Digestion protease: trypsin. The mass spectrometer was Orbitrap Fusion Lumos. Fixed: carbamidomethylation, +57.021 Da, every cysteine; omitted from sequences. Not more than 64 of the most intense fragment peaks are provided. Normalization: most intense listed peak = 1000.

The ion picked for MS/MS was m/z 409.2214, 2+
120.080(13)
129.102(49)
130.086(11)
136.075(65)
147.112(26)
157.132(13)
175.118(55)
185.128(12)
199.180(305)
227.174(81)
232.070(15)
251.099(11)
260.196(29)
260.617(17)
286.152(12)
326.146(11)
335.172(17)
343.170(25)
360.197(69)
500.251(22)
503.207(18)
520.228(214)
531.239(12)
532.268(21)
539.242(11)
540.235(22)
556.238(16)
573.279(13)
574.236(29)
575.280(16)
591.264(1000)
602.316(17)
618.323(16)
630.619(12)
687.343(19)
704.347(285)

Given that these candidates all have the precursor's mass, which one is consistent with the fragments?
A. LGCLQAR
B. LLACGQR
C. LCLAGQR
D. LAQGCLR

B fits best. Matches among the b and y ions: 2 for A, 7 for B, 3 for C and 3 for D.

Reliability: fairly high, 95%
Peaks accounted for: 157.13 [internal LA-CO], 175.12 [y1], 185.13 [internal LA], 199.18 [a2], 227.17 [b2], 260.62 [y4++], 286.15 [y2-NH3], 343.17 [y3-NH3], 360.20 [y3], 520.23 [y4], 574.24 [y5-NH3], 591.26 [y5], 704.35 [y6]